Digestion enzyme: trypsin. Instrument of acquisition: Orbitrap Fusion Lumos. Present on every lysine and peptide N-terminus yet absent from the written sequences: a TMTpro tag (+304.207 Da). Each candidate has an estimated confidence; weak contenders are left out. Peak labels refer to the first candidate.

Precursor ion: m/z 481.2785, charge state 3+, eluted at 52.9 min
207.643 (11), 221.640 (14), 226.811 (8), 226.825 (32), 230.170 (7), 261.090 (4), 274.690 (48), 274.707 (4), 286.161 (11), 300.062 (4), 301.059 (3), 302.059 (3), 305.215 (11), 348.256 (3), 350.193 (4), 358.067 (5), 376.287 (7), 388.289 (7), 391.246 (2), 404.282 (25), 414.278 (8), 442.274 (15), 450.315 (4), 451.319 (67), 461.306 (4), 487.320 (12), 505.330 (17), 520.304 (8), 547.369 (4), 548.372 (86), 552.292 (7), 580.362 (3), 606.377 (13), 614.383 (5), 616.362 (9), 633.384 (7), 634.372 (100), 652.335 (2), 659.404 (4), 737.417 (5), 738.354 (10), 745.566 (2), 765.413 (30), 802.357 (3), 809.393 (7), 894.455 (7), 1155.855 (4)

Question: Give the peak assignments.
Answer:
451.319,y1
548.372,y2
274.690,y2²⁺
404.282,b1
505.330,b2
634.372,b3
765.413,b4
894.455,b5
659.404,y3-H2O
487.320,b2-H2O
616.362,b3-H2O
376.287,a1
606.377,a3
737.417,a4
261.090,internal-EM
305.215,tag ion

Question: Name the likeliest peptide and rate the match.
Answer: VTEMEPK
Estimated confidence: 98%
Other candidates: none close

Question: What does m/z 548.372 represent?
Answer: At m/z 548.372 the ion is y2, which denotes the last 2 residues (PK), charge 1+.

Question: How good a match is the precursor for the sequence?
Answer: That is an error of -0.5 ppm, since the calculated m/z is 481.2787.

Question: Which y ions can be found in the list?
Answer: y1 and y2.